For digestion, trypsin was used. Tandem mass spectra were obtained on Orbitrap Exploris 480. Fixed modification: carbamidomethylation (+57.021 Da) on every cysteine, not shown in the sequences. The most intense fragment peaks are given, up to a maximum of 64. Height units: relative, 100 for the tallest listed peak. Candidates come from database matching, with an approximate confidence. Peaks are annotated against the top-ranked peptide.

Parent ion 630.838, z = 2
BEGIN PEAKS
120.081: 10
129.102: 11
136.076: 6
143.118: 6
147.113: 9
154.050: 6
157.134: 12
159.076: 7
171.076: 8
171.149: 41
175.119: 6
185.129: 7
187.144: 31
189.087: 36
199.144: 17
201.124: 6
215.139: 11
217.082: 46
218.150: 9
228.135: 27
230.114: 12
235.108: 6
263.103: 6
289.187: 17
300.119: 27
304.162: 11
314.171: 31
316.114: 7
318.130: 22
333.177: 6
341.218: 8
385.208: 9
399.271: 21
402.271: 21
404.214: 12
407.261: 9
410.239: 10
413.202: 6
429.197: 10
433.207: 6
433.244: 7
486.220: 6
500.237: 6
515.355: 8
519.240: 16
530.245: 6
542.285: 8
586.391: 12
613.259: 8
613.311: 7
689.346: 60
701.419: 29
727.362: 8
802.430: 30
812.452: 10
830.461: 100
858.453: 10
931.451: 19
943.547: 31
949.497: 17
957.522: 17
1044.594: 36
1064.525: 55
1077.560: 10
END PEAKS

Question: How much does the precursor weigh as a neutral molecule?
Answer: Multiplying (m/z − 1.00728) by 2 gives a neutral mass of 1259.661 Da.

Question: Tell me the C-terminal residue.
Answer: Lysine, written K.

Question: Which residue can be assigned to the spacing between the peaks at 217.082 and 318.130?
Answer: The separation is 101.048, consistent with threonine (T) at residue mass 101.048.

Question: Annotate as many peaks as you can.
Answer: y1+ +K = 147.113; y2+ +A = 218.150; y3+ +A = 289.187; y4+ +L = 402.271; y5+ +I = 515.355; y6+ +A = 586.391; y7+ +D = 701.419; y8+ +E = 830.461; y9+ +I = 943.547; y10+ +T = 1044.594; b2+ +SE = 217.082; b3+ +T = 318.130; y1-H2O+ = 129.102; y2-NH3+ = 201.124; y8-H2O+ = 812.452; b3-H2O+ = 300.119; b4-H2O+ = 413.202; a2+ = 189.087; EDA internal = 316.114; IEDA internal = 429.197

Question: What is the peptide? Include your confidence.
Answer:
1. SETIEDAILAAK, 99%
Looks chimeric with: VVDFIGIDAEGK (2+), giving b2+ = 199.144; b3+ = 314.171; y3+ = 333.177; y4+ = 404.214; y5+ = 519.240; y7+ = 689.346; y8+ = 802.430; y9+ = 949.497; y10+ = 1064.525